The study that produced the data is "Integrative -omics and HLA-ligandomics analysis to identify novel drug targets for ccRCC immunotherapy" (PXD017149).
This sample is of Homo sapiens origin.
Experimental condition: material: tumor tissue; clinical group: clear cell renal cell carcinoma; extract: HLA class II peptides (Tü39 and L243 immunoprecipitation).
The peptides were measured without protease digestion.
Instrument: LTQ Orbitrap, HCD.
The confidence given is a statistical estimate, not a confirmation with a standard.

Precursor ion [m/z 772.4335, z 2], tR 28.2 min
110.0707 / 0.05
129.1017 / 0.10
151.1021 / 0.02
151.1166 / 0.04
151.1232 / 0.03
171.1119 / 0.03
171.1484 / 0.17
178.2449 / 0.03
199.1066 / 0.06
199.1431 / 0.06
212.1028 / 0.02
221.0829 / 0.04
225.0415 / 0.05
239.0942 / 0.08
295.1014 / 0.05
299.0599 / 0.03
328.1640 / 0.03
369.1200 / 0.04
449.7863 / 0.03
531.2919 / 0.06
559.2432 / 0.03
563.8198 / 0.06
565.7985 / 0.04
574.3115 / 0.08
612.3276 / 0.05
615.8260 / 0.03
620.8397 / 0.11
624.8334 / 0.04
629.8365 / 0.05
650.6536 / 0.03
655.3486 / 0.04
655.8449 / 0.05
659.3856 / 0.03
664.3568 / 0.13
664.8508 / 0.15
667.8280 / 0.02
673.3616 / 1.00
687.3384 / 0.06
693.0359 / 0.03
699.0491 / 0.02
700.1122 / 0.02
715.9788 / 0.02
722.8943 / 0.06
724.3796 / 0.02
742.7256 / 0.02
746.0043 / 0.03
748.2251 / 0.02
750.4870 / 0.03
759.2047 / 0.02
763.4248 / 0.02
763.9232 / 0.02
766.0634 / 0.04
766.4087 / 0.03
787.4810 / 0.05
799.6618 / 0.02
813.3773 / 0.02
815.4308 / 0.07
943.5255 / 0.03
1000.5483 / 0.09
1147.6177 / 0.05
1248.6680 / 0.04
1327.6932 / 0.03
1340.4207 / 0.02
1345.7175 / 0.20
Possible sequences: {"VVPTFGKKKGPNANS": "99%"}
Calculated mass: 1542.8518 Da
Explained intensity: 64%
Bonds covered: 9 of 14
Source protein: Ubiquitin-like FUBI-ribosomal protein eS30 fusion protein (FAU, P62861)
Protein's organism: Homo sapiens
Ion assignments:
171.1119	internal-PT-CO
171.1484	a_2
199.1066	internal-PT
199.1431	b_2
212.1028	internal-PN
531.2919	internal-PTFGK
559.2432	y_6
565.7985	y_11-NH3++
574.3115	y_11++
615.8260	y_12-H2O++
624.8334	y_12++
659.3856	internal-PTFGKK
664.3568	y_13-H2O++
664.8508	y_13-NH3++
673.3616	y_13++
687.3384	y_7
722.8943	y_14++
763.4248	parent-H2O++
763.9232	parent-NH3++
815.4308	y_8
943.5255	y_9
1000.5483	y_10
1147.6177	y_11
1248.6680	y_12
1327.6932	y_13-H2O
1345.7175	y_13